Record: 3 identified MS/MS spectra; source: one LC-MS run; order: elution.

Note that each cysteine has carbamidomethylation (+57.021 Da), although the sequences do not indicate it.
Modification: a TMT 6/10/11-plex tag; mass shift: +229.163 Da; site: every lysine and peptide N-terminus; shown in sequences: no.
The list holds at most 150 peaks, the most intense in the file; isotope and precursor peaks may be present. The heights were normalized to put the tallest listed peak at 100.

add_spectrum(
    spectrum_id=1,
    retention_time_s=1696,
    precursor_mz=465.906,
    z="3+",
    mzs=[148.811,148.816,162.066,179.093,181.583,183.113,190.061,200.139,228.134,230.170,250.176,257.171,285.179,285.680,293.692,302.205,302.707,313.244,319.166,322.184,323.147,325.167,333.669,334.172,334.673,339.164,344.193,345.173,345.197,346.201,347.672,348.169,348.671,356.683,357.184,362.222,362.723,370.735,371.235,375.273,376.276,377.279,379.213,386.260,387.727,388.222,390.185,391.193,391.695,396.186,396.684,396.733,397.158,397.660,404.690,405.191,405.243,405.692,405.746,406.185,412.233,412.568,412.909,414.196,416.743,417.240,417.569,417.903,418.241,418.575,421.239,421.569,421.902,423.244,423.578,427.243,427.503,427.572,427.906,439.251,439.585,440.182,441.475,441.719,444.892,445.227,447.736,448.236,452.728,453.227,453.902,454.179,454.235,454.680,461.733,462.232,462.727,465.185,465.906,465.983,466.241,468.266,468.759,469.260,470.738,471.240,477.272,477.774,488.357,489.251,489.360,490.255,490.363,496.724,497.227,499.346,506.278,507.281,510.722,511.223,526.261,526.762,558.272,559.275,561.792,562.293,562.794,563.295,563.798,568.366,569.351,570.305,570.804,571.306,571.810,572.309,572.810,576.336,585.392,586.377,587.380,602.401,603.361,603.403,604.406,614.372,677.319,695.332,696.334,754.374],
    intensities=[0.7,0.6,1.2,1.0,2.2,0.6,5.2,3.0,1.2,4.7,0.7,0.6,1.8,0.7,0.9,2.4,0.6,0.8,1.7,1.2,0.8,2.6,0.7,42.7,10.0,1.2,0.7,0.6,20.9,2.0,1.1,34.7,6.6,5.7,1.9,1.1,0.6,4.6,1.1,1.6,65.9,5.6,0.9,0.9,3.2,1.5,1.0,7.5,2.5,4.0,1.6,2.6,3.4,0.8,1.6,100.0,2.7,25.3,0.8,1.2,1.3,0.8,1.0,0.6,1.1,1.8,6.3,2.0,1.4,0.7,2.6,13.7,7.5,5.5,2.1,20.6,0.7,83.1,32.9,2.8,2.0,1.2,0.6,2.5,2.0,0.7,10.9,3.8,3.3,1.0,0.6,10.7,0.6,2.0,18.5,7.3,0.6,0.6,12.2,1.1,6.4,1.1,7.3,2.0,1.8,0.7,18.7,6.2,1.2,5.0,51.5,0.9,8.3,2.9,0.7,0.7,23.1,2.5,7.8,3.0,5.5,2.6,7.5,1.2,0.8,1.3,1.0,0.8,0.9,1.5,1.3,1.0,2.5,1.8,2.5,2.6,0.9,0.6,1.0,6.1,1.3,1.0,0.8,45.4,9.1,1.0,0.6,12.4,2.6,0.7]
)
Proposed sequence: DSGS[Phospho]HNLK
Confidence: very strong
Chemical formula: C50[13C]8H97N14[15N]2O21P
Bonds covered: 6 of 7
Measured neutral mass: 1394.696 Da
Ion assignments: 200.139 [int. NL-CO], 228.134 [int. NL], 230.170 [cleaved tag], 293.692 [y3-NH3++], 302.205 [y3++], 302.707 [y3++ iso1], 345.197 [b1], 346.201 [b1 iso1], 348.169 [b5-H3PO4++], 348.671 [b5-H3PO4++ iso1], 362.222 [y4-NH3++], 362.723 [y4-NH3++ iso1], 370.735 [y4++], 371.235 [y4++ iso1], 376.276 [y1], 377.279 [y1 iso1], 397.158 [b5++], 397.660 [b5++ iso1], 405.191 [b6-H3PO4++], 405.243 [y5-H3PO4++], 405.692 [b6-H3PO4++ iso1], 405.746 [y5-H3PO4++ iso1], 454.179 [b6++], 454.680 [b6++ iso1], 461.733 [b7-H3PO4++], 462.232 [b7-H3PO4++ iso1], 465.906 [precursor+++], 466.241 [precursor+++ iso1], 477.272 [y7-H3PO4++], 477.774 [y7-H3PO4++ iso1], 489.251 [b3], 489.360 [y2], 490.255 [b3 iso1], 490.363 [y2 iso1], 510.722 [b7++], 511.223 [b7++ iso1], 526.261 [y7++], 526.762 [y7++ iso1], 558.272 [b4-H3PO4], 559.275 [b4-H3PO4 iso1], 585.392 [y3-H2O], 586.377 [y3-NH3], 587.380 [y3-NH3 iso1], 603.403 [y3], 604.406 [y3 iso1], 695.332 [b5-H3PO4], 696.334 [b5-H3PO4 iso1]

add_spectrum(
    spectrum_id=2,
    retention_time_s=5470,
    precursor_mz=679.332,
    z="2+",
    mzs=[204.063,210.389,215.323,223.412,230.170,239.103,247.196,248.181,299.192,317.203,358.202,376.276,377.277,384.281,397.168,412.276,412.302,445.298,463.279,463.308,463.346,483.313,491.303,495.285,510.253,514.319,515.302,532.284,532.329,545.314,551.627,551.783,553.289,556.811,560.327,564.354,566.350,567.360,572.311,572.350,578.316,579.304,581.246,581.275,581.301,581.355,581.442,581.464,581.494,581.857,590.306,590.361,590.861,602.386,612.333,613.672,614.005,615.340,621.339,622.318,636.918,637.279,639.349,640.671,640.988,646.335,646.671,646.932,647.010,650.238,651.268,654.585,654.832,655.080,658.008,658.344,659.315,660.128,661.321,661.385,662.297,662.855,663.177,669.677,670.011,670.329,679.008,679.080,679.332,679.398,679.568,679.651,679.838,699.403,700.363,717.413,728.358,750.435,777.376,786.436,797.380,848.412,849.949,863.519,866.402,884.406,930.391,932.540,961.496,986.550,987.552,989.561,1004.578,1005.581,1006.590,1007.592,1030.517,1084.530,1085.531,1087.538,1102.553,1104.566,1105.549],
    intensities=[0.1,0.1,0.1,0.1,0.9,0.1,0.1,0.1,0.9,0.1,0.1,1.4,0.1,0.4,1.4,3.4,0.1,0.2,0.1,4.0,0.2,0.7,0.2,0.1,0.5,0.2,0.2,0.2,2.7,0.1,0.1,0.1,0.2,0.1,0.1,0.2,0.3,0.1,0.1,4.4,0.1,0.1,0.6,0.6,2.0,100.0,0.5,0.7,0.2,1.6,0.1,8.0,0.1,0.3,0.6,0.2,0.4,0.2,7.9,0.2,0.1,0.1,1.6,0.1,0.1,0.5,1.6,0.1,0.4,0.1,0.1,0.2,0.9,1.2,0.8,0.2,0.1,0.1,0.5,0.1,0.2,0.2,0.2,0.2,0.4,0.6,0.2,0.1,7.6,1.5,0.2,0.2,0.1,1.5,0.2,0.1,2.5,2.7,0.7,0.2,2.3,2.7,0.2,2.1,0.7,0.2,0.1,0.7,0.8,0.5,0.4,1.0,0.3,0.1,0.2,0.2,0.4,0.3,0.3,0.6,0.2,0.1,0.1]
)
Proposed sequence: S[Phospho]IAFS[Phospho]SK
Confidence: very strong
Chemical formula: C49[13C]8H96N10[15N]2O21P2
Bonds covered: 6 of 6
Measured neutral mass: 1356.649 Da
Ion assignments: 230.170 [cleaved tag], 376.276 [y1], 377.277 [y1 iso1], 397.168 [b1], 412.276 [b2-H3PO4], 445.298 [y2-H2O], 463.308 [y2], 483.313 [b3-H3PO4], 510.253 [b2], 532.329 [y3-H3PO4], 670.329 [precursor-H2O++], 679.332 [precursor++], 700.363 [a4], 728.358 [b4], 750.435 [y5-H3PO4], 777.376 [y4], 797.380 [b5-H3PO4], 848.412 [y5], 863.519 [y6-H3PO4], 884.406 [b6-H3PO4], 961.496 [y6]

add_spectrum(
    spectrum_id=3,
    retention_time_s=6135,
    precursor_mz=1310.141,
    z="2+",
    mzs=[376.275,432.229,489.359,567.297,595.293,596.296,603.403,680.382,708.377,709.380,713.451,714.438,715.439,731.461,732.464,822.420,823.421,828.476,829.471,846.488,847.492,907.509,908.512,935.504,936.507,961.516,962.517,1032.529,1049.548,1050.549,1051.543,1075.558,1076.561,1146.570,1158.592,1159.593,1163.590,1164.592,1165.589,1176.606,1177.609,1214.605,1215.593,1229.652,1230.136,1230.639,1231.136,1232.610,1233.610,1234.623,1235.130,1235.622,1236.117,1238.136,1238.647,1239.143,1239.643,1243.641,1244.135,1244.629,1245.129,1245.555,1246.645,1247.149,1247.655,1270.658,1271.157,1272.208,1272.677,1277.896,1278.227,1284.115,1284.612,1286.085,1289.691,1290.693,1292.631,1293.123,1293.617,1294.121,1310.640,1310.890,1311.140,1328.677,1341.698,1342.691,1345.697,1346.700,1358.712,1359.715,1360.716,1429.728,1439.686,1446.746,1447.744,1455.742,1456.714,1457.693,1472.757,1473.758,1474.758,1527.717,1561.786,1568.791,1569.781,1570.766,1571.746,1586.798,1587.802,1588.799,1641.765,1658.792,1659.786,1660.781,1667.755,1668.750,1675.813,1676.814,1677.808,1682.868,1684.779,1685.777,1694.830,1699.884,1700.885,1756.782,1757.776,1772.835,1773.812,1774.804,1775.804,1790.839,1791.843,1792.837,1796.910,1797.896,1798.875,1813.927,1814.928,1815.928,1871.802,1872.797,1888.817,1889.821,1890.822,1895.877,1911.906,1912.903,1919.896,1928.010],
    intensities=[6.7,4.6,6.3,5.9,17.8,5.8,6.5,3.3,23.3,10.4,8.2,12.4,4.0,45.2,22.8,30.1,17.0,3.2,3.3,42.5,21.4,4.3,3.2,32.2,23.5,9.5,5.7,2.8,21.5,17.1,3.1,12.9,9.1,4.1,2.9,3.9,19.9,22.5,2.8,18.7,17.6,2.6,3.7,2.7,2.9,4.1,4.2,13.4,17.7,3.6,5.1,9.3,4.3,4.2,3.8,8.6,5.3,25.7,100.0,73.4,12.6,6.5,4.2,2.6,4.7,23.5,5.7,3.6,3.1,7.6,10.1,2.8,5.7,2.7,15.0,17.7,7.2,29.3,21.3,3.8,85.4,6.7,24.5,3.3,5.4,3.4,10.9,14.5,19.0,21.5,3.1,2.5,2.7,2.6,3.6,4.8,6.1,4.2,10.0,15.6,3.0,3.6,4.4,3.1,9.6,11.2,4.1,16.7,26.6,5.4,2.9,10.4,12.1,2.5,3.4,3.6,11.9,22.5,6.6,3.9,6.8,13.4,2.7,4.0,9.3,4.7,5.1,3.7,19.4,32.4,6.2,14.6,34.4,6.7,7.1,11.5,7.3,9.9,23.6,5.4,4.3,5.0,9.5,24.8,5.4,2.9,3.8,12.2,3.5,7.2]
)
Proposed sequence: DSYININNS[Phospho]LTNDDQNLK
Confidence: very strong
Chemical formula: C102[13C]8H178N27[15N]2O42P
Bonds covered: 16 of 17
Measured neutral mass: 2618.267 Da
Ion assignments: 376.275 [y1], 432.229 [b2], 489.359 [y2], 567.297 [a3], 595.293 [b3], 596.296 [b3 iso1], 603.403 [y3], 680.382 [a4], 708.377 [b4], 709.380 [b4 iso1], 713.451 [y4-H2O], 714.438 [y4-NH3], 715.439 [y4-NH3 iso1], 731.461 [y4], 732.464 [y4 iso1], 822.420 [b5], 823.421 [b5 iso1], 828.476 [y5-H2O], 846.488 [y5], 847.492 [y5 iso1], 907.509 [a6], 908.512 [a6 iso1], 935.504 [b6], 936.507 [b6 iso1], 961.516 [y6], 962.517 [y6 iso1], 1032.529 [b7-NH3], 1049.548 [b7], 1050.549 [b7 iso1], 1051.543 [b7 iso2], 1075.558 [y7], 1076.561 [y7 iso1], 1146.570 [b8-NH3], 1158.592 [y8-H2O], 1159.593 [y8-H2O iso1], 1163.590 [b8], 1164.592 [b8 iso1], 1165.589 [b8 iso2], 1176.606 [y8], 1177.609 [y8 iso1], 1232.610 [b9-H3PO4], 1233.610 [b9-H3PO4 iso1], 1234.623 [b9-H3PO4 iso2], 1289.691 [y9], 1290.693 [y9 iso1], 1345.697 [b10-H3PO4], 1346.700 [b10-H3PO4 iso1], 1358.712 [y10-H3PO4], 1359.715 [y10-H3PO4 iso1], 1360.716 [y10-H3PO4 iso2], 1446.746 [b11-H3PO4], 1447.744 [b11-H3PO4 iso1], 1472.757 [y11-H3PO4], 1473.758 [y11-H3PO4 iso1], 1474.758 [y11-H3PO4 iso2], 1586.798 [y12-H3PO4], 1587.802 [y12-H3PO4 iso1], 1588.799 [y12-H3PO4 iso2], 1667.755 [y12-NH3], 1668.750 [y12-NH3 iso1], 1675.813 [b13-H3PO4], 1676.814 [b13-H3PO4 iso1], 1677.808 [b13-H3PO4 iso2], 1684.779 [y12], 1685.777 [y12 iso1], 1699.884 [y13-H3PO4], 1790.839 [b14-H3PO4], 1813.927 [y14-H3PO4], 1871.802 [b14-NH3], 1872.797 [b14-NH3 iso1], 1888.817 [b14], 1911.906 [y14]

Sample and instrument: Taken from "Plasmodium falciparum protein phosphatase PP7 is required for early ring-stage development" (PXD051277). The material is from Plasmodium falciparum 3D7. Recorded for this sample: strain: 3D7 DiCre PP7-HA:loxP; material: schizonts (saponin-lysed parasite pellet); medium: RPMI 1640 with Albumax II in human erythrocytes; extract: SMOAC phosphopeptide enrichment, basic reversed-phase fractionation; tmt channels: vehicle (DMSO) vs rapamycin-induced PP7 disruption, 5 each; fraction: fraction 4. Peptides were generated by digestion with trypsin. The mass spectrometer used was Orbitrap Eclipse, with CID as the fragmentation method.